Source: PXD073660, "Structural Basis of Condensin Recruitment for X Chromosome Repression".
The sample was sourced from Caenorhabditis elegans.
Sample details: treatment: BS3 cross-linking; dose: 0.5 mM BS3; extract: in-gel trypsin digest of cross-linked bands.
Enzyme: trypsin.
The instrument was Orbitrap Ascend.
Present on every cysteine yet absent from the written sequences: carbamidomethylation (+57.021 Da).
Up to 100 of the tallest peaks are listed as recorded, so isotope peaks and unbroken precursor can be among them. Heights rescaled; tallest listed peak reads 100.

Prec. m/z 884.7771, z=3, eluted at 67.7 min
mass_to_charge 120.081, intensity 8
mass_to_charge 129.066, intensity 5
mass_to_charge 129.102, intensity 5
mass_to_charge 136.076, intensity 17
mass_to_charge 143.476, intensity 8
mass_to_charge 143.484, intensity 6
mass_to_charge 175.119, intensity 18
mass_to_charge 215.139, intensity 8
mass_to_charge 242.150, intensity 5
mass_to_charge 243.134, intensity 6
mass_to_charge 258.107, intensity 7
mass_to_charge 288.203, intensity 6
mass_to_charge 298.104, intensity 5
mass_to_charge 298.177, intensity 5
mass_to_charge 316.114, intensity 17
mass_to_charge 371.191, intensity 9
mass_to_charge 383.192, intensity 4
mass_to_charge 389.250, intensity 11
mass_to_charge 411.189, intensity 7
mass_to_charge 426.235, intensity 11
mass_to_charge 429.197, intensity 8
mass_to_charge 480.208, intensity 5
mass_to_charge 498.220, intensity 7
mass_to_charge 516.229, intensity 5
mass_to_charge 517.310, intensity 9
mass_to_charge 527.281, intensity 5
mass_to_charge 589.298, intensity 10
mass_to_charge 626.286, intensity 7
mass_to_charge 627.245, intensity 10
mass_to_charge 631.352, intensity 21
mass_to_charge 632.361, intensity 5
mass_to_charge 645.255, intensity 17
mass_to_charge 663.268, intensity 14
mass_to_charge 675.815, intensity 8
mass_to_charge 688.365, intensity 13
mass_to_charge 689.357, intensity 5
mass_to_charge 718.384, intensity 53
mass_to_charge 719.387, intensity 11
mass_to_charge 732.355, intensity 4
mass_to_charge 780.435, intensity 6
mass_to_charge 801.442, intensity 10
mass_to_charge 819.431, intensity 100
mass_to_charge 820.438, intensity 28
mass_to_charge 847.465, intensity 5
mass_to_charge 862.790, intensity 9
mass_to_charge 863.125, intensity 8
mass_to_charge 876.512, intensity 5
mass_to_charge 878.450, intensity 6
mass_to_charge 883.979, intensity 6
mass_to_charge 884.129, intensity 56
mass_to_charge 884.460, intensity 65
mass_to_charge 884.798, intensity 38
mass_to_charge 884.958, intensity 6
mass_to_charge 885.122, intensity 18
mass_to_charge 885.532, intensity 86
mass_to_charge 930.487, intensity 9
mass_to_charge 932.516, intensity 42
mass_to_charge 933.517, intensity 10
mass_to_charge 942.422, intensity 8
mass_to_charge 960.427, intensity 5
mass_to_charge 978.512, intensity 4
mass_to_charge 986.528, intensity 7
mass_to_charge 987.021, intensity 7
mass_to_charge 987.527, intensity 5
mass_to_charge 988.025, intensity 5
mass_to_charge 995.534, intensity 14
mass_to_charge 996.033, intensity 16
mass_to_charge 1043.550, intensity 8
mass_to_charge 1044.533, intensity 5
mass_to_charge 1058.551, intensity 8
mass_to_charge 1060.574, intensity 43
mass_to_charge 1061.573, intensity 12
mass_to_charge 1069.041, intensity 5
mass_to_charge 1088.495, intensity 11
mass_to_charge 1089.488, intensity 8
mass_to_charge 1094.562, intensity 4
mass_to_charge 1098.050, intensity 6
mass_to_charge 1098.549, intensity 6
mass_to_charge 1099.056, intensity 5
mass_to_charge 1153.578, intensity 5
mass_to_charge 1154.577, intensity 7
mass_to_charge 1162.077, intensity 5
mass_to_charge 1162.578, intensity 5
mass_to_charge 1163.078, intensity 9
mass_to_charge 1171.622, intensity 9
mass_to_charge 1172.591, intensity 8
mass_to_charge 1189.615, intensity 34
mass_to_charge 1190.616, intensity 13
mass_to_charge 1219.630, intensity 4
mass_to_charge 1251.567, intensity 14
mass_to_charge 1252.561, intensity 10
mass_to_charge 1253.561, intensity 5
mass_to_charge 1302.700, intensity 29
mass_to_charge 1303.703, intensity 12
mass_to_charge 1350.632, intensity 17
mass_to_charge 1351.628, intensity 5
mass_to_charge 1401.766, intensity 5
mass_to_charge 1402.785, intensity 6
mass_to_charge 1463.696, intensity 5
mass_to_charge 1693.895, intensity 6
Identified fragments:
y(1)+	175.119
y(2)+	288.203
y(3)+	389.250
y(4)+	517.310
y(5)+	631.352
y(6)+	718.384
y(7)+	819.431
y(8)+	932.516
y(9)+	1060.574
y(10)+	1189.615
y(11)+	1302.700
y(12)+	1401.766
y(17)++	995.534
b(6)+	663.268
b(9)+	960.427
b(10)+	1088.495
b(11)+	1251.567
b(12)+	1350.632
b(13)+	1463.696
y(9)-NH3+	1043.550
y(10)-NH3+	1172.591
y(17)-H2O++	986.528
b(6)-H2O+	645.255
b(9)-H2O+	942.422
int. LT	215.139
int. IQ	242.150
int. LE	243.134
int. EQ	258.107
int. PSI	298.177
int. LEQ	371.191
int. PSIQ	426.235
int. PSIQY	589.298
int. PSIQYV	688.365
immonium Y	136.076
y(5)+ 13C	632.361
y(6)+ 13C	719.387
y(7)+ 13C	820.438
y(8)+ 13C	933.517
y(17)-H2O++ 13C	987.021
y(17)-H2O++ 13C2	987.527
y(17)-H2O++ 13C3	988.025
y(17)++ 13C	996.033
y(9)+ 13C	1061.573
y(10)+ 13C	1190.616
b(11)+ 13C	1252.561
b(11)+ 13C2	1253.561
y(11)+ 13C	1303.703
b(12)+ 13C	1351.628
Assignment: TDS[Formyl]LSMPSIQYVLEQLTSNQTLR - 25% or TDSLS[Formyl]MPSIQYVLEQLTSNQTLR - 25% or T[Formyl]DSLSMPSIQYVLEQLTSNQTLR - 25%
The site of the modification is ambiguous.
Neutral mass: 2651.309 Da